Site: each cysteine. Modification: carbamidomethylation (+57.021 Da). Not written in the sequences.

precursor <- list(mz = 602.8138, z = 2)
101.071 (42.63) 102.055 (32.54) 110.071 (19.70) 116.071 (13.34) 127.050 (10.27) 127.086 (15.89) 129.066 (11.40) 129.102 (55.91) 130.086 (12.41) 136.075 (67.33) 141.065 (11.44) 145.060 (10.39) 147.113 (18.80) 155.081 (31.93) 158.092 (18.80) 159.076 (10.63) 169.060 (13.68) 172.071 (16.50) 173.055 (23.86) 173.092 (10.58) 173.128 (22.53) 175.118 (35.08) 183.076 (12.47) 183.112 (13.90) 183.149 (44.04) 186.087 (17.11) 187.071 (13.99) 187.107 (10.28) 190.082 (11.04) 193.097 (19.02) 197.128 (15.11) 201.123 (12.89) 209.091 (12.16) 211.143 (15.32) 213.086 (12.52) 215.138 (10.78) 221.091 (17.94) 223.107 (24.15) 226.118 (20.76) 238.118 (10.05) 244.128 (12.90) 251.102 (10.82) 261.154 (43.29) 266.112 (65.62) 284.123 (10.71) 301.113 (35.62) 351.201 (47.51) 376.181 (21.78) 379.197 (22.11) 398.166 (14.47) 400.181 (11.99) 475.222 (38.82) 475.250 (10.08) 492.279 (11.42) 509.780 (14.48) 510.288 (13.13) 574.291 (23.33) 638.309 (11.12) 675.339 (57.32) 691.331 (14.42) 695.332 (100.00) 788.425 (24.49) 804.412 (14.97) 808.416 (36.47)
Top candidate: EGPLLGYVDNK
Confidence: 99%
Modifications: none
Chemical formula: C54H85N13O18
Theoretical neutral mass: 1203.6136 Da
Precursor mass error: -0.4 ppm
Cleavages seen: 9 of 10
Identified fragments:
- a1+, 102.055
- y1-H2O+, 129.102
- y1-NH3+, 130.086
- Y immonium, 136.075
- y1+, 147.113
- a2+, 159.076
- b2-H2O+, 169.060
- b2+, 187.071
- y2-NH3+, 244.128
- y2+, 261.154
- b3-H2O+, 266.112
- b3+, 284.123
- y3+, 376.181
- b4-H2O+, 379.197
- y4+, 475.250
- b5-H2O+, 492.279
- y9++, 509.780
- b5+, 510.288
- y5+, 638.309
- y6+, 695.332
- y7+, 808.416

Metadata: Taxon: Brugia malayi. For digestion, trypsin was used. Spectra were acquired on Q Exactive.